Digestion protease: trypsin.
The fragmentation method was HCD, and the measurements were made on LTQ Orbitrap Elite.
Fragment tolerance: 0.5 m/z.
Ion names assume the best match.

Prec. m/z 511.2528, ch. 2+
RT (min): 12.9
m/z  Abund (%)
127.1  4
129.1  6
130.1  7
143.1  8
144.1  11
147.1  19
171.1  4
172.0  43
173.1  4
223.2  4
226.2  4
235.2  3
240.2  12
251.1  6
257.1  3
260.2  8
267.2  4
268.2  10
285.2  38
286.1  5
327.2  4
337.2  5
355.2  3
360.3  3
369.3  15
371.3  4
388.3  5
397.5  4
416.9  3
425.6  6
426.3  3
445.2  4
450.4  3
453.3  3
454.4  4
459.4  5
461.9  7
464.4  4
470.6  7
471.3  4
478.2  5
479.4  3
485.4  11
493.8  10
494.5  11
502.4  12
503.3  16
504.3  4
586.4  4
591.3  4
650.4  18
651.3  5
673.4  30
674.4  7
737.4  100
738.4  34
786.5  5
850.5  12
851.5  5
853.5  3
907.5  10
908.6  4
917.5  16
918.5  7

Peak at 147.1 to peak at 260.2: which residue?
For a gap of 113.1, the match is leucine or isoleucine (L/I), with residue mass 113.1.

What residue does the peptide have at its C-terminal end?
Lysine (K).

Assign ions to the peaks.
- 129.1: y1-H2O
- 130.1: y1-NH3
- 144.1: a2
- 147.1: y1
- 172.0: b2
- 257.1: a3
- 260.2: y2
- 267.2: b3-H2O
- 268.2: b3-NH3
- 285.2: b3
- 355.2: b4-NH3
- 369.3: y6^2+
- 371.3: y3-NH3
- 388.3: y3
- 485.4: y4-H2O
- 502.4: precursor-H2O^2+
- 503.3: y4
- 504.3: y4 iso1
- 650.4: y5
- 651.3: y5 iso1
- 737.4: y6
- 738.4: y6 iso1
- 850.5: y7
- 851.5: y7 iso1
- 907.5: y8
- 908.6: y8 iso1

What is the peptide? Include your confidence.
NGLSM(ox)DQIK, probability 0.99